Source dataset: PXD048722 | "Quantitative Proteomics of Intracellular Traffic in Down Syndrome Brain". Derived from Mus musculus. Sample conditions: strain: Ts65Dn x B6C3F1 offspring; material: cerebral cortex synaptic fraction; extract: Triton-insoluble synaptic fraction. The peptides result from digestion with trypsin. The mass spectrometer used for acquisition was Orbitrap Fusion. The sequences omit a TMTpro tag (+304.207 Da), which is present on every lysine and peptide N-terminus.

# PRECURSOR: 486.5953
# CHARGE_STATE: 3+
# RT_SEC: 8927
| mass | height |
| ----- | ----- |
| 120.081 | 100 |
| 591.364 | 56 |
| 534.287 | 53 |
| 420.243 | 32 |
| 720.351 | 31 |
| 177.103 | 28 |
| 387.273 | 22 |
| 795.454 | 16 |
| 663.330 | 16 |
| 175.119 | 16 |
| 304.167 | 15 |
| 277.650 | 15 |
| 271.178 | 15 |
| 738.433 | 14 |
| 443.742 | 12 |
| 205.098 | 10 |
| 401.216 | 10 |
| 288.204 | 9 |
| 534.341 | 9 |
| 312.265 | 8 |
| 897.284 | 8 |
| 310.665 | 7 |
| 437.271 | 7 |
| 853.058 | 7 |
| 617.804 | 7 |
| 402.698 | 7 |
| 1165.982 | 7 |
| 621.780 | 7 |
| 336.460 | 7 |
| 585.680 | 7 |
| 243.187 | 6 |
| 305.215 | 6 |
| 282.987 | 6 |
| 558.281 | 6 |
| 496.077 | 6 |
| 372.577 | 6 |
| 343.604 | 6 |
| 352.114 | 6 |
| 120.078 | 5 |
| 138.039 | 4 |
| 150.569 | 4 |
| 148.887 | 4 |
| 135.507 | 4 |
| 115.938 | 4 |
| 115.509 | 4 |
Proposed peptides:
#1 DNEGFGFVLR - 99%
Molecular formula: C60[13C]7H101N15[15N]2O19
Calculated mass: 1456.7635 Da
Intensity explained: 70%
Cleavages seen: 9 of 9
From protein: SH3 and multiple ankyrin repeat domains protein 2 (Shank2, Q80Z38)
Location: 254-263
Organism: Mus musculus
Residues the ladder does not order: none
Interpreted peaks:
175.119: y1
288.204: y2
387.273: y3
534.341: y4
591.364: y5
738.433: y6
795.454: y7
420.243: b1
534.287: b2
663.330: b3
720.351: b4
271.178: y2-NH3
177.103: GF-CO internal
205.098: GF internal
304.167: GFV internal
120.081: imm F
305.215: cleaved tag